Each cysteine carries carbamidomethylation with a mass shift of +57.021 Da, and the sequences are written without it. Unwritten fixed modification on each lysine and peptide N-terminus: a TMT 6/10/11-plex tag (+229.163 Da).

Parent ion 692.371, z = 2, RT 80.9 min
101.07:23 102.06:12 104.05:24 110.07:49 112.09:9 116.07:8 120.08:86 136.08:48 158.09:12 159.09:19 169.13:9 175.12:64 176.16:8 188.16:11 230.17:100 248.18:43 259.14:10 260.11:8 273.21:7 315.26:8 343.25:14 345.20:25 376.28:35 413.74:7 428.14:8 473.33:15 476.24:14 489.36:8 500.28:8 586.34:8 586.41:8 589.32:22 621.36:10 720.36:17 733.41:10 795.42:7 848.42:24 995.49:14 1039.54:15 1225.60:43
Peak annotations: imm Q at 101.07, imm M at 104.05, imm R-NH3 at 112.09, imm F at 120.08, y1-NH3+ at 158.09, y1+ at 175.12, cleaved tag at 230.17, y2-NH3+ at 259.14, b1+ at 345.20, b2+ at 476.24, b3+ at 589.32, b4+ at 720.36, y6+ at 795.42, b5+ at 848.42, b6+ at 995.49, y8+ at 1039.54
Best match: DMIMQFITR (99%)
Backbone bonds with an ion: 7 of 8
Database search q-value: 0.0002
Source protein: Interferon-induced GTP-binding protein Mx (dnm3b, I3KQS9)
Location: 158-166
Neutral mass: 1382.727 Da
Residues whose order the peaks leave open: I7-T8

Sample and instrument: The sample was sourced from Oreochromis niloticus niloticus. Sample conditions: fraction: 10. Peptides were generated by digestion with trypsin. Instrument: Q Exactive, HCD.